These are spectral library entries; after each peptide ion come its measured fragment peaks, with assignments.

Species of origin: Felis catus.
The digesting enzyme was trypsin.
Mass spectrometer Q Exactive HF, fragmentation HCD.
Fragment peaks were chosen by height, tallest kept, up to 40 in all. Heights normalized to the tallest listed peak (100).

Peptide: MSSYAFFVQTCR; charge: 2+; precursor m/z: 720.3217
104.053   36 immonium M
120.081   43 immonium F
127.086   44
129.102   53
130.086   14
136.075   78 immonium Y
141.102   16
146.063   23
147.112   28
169.097   19
173.128   25
175.090   20
175.118   32 y1
186.123   79
191.085   24 a2
201.123   28
203.084   14
214.118   26
219.079   19 b2
223.107   37 int SY-CO
228.134   30 int VQ
229.118   15
249.158   17
251.101   20 int SY
270.090   14
288.100   45 b3-H2O
297.155   34
322.138   15 int SYA
379.176   15 y3
435.268   20
507.235   26 y4
606.298   34 y5
753.368   69 y6
783.465   15
896.551   16
900.437   100 y7
971.475   83 y8
1134.541   28 y9
1221.578   28 y10
1308.596   24 y11
Estimated confidence: confident